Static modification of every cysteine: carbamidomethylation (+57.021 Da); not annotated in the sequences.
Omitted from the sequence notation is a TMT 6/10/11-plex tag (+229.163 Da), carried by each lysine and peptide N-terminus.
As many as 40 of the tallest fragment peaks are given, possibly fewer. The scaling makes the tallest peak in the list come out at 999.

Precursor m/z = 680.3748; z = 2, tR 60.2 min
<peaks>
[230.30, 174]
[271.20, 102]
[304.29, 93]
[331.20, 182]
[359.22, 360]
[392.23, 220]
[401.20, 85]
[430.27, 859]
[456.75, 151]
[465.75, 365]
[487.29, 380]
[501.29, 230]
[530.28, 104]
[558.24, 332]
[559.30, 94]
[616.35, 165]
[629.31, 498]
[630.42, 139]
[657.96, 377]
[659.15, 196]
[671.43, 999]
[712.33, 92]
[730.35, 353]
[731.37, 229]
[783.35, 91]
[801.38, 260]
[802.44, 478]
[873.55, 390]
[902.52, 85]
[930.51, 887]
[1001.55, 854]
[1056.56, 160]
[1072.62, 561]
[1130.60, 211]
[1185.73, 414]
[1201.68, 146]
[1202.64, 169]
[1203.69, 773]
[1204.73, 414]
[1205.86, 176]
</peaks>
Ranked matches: {"EQAATAEAALR": "99%"}
Elemental formula: C54[13C]4H99N16[15N]O20
Calculated monoisotopic mass: 1358.7357 Da
Precursor mass error: -0.5 ppm
Species: Paratrimastix pyriformis
Precursor neutral mass: 1358.735 Da
Stretches of unproven order: none
Fragment annotation:
<peaks>
[230.30, 174] "unknown"
[271.20, 102] "y2-NH3 or y5-H2O^2+"
[304.29, 93] "unknown"
[331.20, 182] "a1"
[359.22, 360] "y3 or b1"
[392.23, 220] "unknown"
[401.20, 85] "unknown"
[430.27, 859] "y4"
[456.75, 151] "unknown"
[465.75, 365] "unknown"
[487.29, 380] "b2"
[501.29, 230] "y10^2+"
[530.28, 104] "a3"
[558.24, 332] "b3"
[559.30, 94] "y5"
[616.35, 165] "unknown"
[629.31, 498] "b4"
[630.42, 139] "unknown"
[657.96, 377] "unknown"
[659.15, 196] "unknown"
[671.43, 999] "precursor-H2O^2+"
[712.33, 92] "b5-H2O"
[730.35, 353] "b5"
[731.37, 229] "y7"
[783.35, 91] "b6-H2O"
[801.38, 260] "b6"
[802.44, 478] "y8"
[873.55, 390] "y9"
[902.52, 85] "a7"
[930.51, 887] "b7"
[1001.55, 854] "y10"
[1056.56, 160] "unknown"
[1072.62, 561] "b9"
[1130.60, 211] "unknown"
[1185.73, 414] "b10"
[1201.68, 146] "unknown"
[1202.64, 169] "unknown"
[1203.69, 773] "unknown"
[1204.73, 414] "unknown"
[1205.86, 176] "unknown"
</peaks>

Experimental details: The specimen is from Paratrimastix pyriformis. Experimental condition: material: cells; tmt channels: differential centrifugation subcellular fractions (LOPIT). Protease used: trypsin. Fragment spectra were generated by CID and measured on Orbitrap Fusion. MS2 resolution: low (0.5 m/z tolerance).